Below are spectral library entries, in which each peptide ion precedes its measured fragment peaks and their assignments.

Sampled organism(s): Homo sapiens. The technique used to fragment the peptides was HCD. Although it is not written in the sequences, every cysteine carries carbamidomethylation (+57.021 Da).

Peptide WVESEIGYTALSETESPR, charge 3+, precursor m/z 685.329
159.091  0.08 "imm. W"
173.092  0.04 "int(TA)"
175.119  0.06 "y1"
186.127  0.03
193.097  0.03
217.082  0.05 "int(ES)"
241.133  0.08
241.155  0.04
243.134  0.04 "int(EI)"
244.165  0.08
247.109  0.03
255.145  0.06 "y2-NH3"
258.160  0.24 "a2"
272.172  0.10 "y2"
286.154  0.10 "b2"
300.118  0.03
304.129  0.12
328.113  0.04 "int(ESE-H2O)"
346.124  0.04 "int(ESE)"
355.069  0.04
358.208  0.08
359.028  0.07
359.204  0.21 "y3"
370.199  0.05
394.183  0.05 "y7-H2O(2+)"
415.195  0.05 "b3"
429.088  0.05
488.246  0.17 "y4"
499.241  0.03
515.731  0.04
524.242  0.11
559.309  0.05
559.761  0.05
560.253  0.03
589.293  0.42 "y5"
613.264  0.04 "b5-H2O"
631.273  0.08 "b5"
700.331  0.05 "y6-H2O"
718.334  0.31 "y6"
744.352  0.10 "b6"
762.335  0.03
783.364  0.03 "b7-H2O"
784.425  0.05
787.357  0.12 "y7-H2O"
801.377  0.11 "b7"
805.367  1.00 "y7"
811.486  0.04
812.378  0.03
833.365  0.04
855.468  0.07
883.402  0.04
900.441  0.07 "y8-H2O"
918.451  0.40 "y8"
964.444  0.05 "b8"
971.467  0.04
984.506  0.06
989.488  0.22 "y9"
1047.481  0.10 "b9-H2O"
1048.472  0.04
1090.536  0.14 "y10"
1118.520  0.04 "b10-H2O"
1136.532  0.03 "b10"
1292.612  0.04 "y12-H2O"
1310.610  0.05 "y12"
Assignment confidence: near certain, 99%

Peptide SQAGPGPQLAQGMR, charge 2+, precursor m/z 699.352
110.072  0.03
115.087  0.10
127.087  0.11 "int(GP-CO)"
129.066  0.10 "int(AG)"
129.103  0.06
155.082  0.23 "int(GP)"
158.093  0.05 "y1-NH3"
164.035  0.06
175.120  0.29 "y1"
181.061  0.32
198.088  0.11 "b2-H2O"
199.072  0.14 "b2-NH3"
200.104  0.05 "int(QA)"
208.109  0.03
212.104  0.04 "int(GPG)"
215.114  0.05
216.099  0.93 "b2"
217.062  0.04
224.104  0.05
226.119  0.29 "int(PQ)"
252.099  0.14
255.146  0.06
269.126  0.05 "b3-H2O"
269.161  0.04
270.109  0.04 "b3-NH3"
273.122  0.03
281.125  0.05
283.141  0.15 "int(GPQ)"
285.120  0.04
287.135  0.26 "b3"
292.094  0.04
299.136  0.04
309.121  0.17
326.148  0.05 "b4-H2O"
327.132  0.11 "b4-NH3"
339.204  0.05 "int(PQL)"
346.155  0.03 "y3-NH3"
363.182  0.44 "y3"
380.194  0.17 "int(PGPQ)"
394.172  0.04
420.189  0.06
450.741  0.17 "y8(2+)"
474.214  0.06 "y4-NH3"
480.221  0.17 "b6-H2O"
491.241  0.28 "y4"
493.280  0.06 "int(PGPQL)"
527.780  0.43 "y10(2+)"
538.769  0.12
545.258  0.04
550.298  0.04
556.289  0.14 "y11(2+)"
562.278  1.00 "y5"
603.326  0.04
675.362  0.73 "y6"
692.371  0.04
786.394  0.06 "y7-NH3"
803.428  0.16 "y7"
883.448  0.04 "y8-NH3"
900.476  0.65 "y8"
957.494  0.45 "y9"
970.961  0.03
1054.550  0.64 "y10"
1111.571  0.49 "y11"
1182.616  0.47 "y12"
Assignment confidence: near certain, 99%